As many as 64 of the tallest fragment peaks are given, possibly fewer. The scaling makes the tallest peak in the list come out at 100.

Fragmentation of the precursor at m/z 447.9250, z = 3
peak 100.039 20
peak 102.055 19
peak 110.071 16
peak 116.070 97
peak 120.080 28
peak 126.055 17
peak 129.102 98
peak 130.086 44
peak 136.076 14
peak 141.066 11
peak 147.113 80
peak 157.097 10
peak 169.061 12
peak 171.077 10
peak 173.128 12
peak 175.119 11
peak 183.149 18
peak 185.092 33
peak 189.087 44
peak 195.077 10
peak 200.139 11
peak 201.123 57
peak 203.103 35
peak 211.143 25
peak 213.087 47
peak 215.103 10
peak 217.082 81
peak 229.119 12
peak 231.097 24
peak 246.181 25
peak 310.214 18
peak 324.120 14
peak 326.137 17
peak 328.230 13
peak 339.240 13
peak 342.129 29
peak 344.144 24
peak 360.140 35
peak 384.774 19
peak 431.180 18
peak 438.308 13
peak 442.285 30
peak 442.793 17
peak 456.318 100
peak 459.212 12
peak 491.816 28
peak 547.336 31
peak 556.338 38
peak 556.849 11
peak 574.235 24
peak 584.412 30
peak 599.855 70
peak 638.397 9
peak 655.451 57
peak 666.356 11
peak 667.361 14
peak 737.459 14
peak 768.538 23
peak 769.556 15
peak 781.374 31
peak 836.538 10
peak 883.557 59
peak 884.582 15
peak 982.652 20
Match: [+42.0106]-TSEVDLAKPLVK
Certainty: confident
Not ruled out: n/a
Modifications: acetylation on the N-terminus
Molecular formula: C60H104N14O20
Cleavages seen: 10 of 11
Source protein: Programmed cell death 6-interacting protein (PDCD6IP, Q8WUM4)
Protein's organism: Homo sapiens
Ion assignments:
| m/z | ion |
|---|---|
| 102.055 | imm(E) |
| 116.070 | a1 |
| 129.102 | y1-H2O |
| 130.086 | y1-NH3 |
| 147.113 | y1 |
| 183.149 | internal PL-CO |
| 189.087 | internal SE-CO |
| 200.139 | internal AK |
| 201.123 | internal EV-CO |
| 203.103 | a2 |
| 211.143 | internal PL |
| 213.087 | b2-H2O |
| 215.103 | internal VD |
| 217.082 | internal SE |
| 229.119 | internal EV |
| 231.097 | b2 |
| 246.181 | y2 |
| 310.214 | internal PLV |
| 326.137 | internal EVD-H2O |
| 328.230 | y6²⁺ |
| 339.240 | internal KPL |
| 342.129 | b3-H2O |
| 344.144 | internal EVD |
| 360.140 | b3 |
| 384.774 | y7²⁺ |
| 431.180 | internal SEVD |
| 438.308 | y4-H2O |
| 442.285 | y8²⁺ |
| 456.318 | y4 |
| 459.212 | b4 |
| 491.816 | y9²⁺ |
| 547.336 | y10-H2O²⁺ |
| 556.338 | y10²⁺ |
| 574.235 | b5 |
| 584.412 | y5 |
| 599.855 | y11²⁺ |
| 655.451 | y6 |
| 768.538 | y7 |
| 883.557 | y8 |

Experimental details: The sample comes from Homo sapiens. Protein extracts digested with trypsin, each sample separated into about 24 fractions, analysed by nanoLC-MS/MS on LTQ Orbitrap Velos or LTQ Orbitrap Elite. Digestion enzyme: trypsin. Fragment ions were generated by HCD.